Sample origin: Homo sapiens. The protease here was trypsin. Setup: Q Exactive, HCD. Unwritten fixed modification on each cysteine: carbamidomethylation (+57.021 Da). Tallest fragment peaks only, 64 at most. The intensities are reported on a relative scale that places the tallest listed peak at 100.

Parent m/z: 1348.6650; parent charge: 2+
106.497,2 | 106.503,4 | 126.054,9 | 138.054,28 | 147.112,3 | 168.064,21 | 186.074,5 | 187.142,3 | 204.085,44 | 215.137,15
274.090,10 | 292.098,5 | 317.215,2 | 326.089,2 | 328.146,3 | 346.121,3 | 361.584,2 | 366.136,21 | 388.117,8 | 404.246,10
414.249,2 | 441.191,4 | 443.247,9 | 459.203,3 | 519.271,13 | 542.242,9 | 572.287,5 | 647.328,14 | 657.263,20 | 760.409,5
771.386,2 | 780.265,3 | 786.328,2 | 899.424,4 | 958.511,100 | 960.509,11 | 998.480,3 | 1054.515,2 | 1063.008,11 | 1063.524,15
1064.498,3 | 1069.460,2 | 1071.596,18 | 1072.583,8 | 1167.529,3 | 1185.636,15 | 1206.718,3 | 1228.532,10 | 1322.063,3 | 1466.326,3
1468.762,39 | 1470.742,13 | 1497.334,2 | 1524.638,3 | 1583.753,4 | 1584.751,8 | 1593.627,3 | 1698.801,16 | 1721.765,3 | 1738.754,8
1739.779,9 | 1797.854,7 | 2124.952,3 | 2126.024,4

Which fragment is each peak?
mz,ion
147.112,y1 +K
317.215,y3 +GI
404.246,y4 +S
519.271,y5 +D
647.328,y6 +Q
760.409,y7 +L
958.511,y9 +PT
1071.596,y10 +L
1185.636,y11 +N
1468.762,y13 +PW
1698.801,y15 +DD
1063.008,y19++
215.137,b2 +TL
443.247,b4 +ID
572.287,b5 +E
899.424,b8 +PTE
1228.532,b11 +VDD
1721.765,b15-NH3
187.142,a2
328.146,int(EPT)
542.242,int(PTEVD)
657.263,int(PTEVDD)

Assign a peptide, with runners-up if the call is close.
#1 TLIDEPTEVDDPWNLPTLQDSGIK | firm

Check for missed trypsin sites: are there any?
No.

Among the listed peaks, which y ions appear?
y1, y3, y4, y5, y6, y7, y9, y10, y11, y13, y15 and y19.

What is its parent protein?
Sodium-dependent phosphate transport protein 2B (SLC34A2, O95436), residues 58 to 81.